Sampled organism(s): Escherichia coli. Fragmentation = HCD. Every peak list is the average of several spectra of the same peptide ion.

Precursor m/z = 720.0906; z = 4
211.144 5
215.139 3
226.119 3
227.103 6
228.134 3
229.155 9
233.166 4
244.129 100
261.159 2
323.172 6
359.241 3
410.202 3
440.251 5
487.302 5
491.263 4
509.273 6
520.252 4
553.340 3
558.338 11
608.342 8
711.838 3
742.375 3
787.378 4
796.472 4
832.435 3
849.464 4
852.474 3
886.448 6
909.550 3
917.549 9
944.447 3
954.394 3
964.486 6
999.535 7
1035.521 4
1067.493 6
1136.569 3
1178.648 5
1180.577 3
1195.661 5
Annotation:
- y3, 359.241
- y4, 487.302
- y5, 558.338
- y7, 849.464
- y8, 964.486
- y9, 1035.521
- y10, 1136.569
- b9, 1067.493
- b10, 1180.577
- b12++, 711.838
- y7-NH3, 832.435
What it could be:
#1 FDNSRYNGILNQMGMTADQYAQALR (probable, 90%)
Modified residues: none | Formula: C122H189N37O40S2 | Calculated monoisotopic mass: 2876.3334 Da | Explained intensity: 18% | From protein: Periplasmic chaperone PpiD (ppiD, P0ADY1)